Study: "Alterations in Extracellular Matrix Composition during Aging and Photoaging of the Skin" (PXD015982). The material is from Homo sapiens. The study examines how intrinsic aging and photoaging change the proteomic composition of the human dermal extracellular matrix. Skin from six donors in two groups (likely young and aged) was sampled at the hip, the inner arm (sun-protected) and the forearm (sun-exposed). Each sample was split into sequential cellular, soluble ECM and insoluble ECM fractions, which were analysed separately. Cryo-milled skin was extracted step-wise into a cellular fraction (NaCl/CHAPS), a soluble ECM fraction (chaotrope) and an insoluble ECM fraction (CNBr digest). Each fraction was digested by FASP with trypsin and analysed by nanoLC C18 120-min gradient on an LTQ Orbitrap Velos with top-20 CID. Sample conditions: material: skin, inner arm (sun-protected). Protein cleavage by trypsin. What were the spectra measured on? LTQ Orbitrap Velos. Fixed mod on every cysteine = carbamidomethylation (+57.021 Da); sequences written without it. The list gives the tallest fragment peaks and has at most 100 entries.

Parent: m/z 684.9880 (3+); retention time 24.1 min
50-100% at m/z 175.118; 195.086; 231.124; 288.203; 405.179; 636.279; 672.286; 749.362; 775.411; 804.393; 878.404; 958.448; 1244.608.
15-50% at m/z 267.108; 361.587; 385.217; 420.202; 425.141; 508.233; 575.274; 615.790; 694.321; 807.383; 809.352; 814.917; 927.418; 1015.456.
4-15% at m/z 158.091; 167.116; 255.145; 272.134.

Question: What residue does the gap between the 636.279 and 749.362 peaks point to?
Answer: Between the peaks lies a gap of 113.083, matching leucine or isoleucine (L/I), for which the residue mass is 113.084.

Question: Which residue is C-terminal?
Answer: Residue: arginine (R).

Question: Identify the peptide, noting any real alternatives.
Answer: {"HGDDLRN[Deamidated]TKHEISEMNR": "near certain"}

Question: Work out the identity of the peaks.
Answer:
158.091,y1-NH3
175.118,y1
195.086,b2
267.108,HE internal
272.134,y2-NH3
385.217,DLR internal
405.179,b7++
420.202,y3
425.141,b4
508.233,y8++
636.279,y5
694.321,b6
749.362,y6
809.352,b7
814.917,y13++
878.404,y7
958.448,y16++
1015.456,y8
1244.608,y10

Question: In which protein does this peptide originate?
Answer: Keratin, type II cytoskeletal 5 (KRT5, P13647), residues 375 to 391.

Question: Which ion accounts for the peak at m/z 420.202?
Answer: Assignment for m/z 420.202: y3, i.e. the last 3 residues (MNR), charge 1+.

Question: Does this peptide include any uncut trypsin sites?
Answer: Yes, 2; the enzyme did not cut after R6 and K9.